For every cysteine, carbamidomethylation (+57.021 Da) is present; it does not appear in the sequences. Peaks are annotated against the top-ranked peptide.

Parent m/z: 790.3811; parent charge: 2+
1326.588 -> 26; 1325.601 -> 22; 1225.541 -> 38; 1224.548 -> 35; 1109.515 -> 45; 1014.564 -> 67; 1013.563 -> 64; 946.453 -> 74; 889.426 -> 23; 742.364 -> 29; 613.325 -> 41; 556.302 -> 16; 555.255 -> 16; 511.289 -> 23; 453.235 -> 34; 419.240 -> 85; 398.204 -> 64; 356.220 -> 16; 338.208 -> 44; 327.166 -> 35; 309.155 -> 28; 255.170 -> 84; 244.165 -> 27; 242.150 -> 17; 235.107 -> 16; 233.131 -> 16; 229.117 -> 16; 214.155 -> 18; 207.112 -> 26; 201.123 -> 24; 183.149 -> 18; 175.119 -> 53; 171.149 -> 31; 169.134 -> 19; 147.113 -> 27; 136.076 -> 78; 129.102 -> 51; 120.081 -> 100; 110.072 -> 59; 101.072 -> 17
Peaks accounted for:
immonium H 110.072
immonium F 120.081
immonium Y 136.076
y1 175.119
b2 255.170
b3-H2O 338.208
b3 356.220
y3 419.240
b4-H2O 453.235
y9(2+) 555.255
y4 556.302
y5 613.325
y6 742.364
y7 889.426
y8 946.453
y9 1109.515
y10 1224.548
y10 isotope 1225.541
y11 1325.601
Top hit: [Formyl]-ILTDYGFEGHPFR
Match probability: 90%
Modifications: formylation on the N-terminus; Calculated monoisotopic mass: 1578.7467 Da; Intensity explained: 59%; Protein: NADH dehydrogenase [ubiquinone] iron-sulfur protein 3, mitochondrial (Ndufs3, Q9DCT2); Organism: Mus musculus; Precursor neutral mass: 1578.748 Da; Order not fixed by the main ion series: I1-L2, P11-F12

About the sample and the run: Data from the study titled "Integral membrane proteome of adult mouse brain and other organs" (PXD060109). Sample species: Mus musculus. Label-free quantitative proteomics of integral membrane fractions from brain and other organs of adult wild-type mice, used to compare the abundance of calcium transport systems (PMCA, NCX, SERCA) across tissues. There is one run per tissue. Conditions of this sample: genotype: wild type; material: skeletal muscle; extract: integral membrane fraction (carbonate-extracted); time: adult. Peptides were produced with trypsin as the protease.